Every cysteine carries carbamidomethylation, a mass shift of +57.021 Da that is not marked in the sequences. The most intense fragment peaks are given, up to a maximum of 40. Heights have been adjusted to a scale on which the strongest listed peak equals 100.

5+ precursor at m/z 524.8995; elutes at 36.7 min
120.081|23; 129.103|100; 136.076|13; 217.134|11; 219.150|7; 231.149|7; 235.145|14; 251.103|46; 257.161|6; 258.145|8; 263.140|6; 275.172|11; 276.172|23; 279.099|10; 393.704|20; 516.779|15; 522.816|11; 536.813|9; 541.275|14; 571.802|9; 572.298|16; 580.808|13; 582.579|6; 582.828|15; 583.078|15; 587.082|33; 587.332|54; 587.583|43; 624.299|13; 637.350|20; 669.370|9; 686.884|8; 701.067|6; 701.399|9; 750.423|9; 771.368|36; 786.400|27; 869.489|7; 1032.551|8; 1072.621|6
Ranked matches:
1) FKPFSNKGKTLVIQYTVKHEQK, probability 0.90
Mods: none
Monoisotopic mass: 2619.4537 Da
Mass error: +2.8 ppm
Share of listed intensity explained: 45%
Measured neutral mass: 2619.461 Da
Stretches of unproven order: F1-K2, P3-F4, S5-L11, T16-V17, H19-E20, Q21-K22
Interpreted peaks:
120.08	imm F
129.10	y1-H2O
136.08	imm Y
257.16	y2-H2O
258.15	y2-NH3
275.17	y2
276.17	b2
516.78	y8++
541.28	y4
571.80	y9-H2O++
572.30	y9-NH3++
580.81	y9++
637.35	y10++
669.37	y5
686.88	y11++
701.07	y18+++
701.40	y18+++ isotope
750.42	y6-H2O
869.49	y7
1032.55	y8

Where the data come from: The biological source of the sample is Homo sapiens. Proteins were cut into peptides with trypsin. Fragmentation was done with HCD.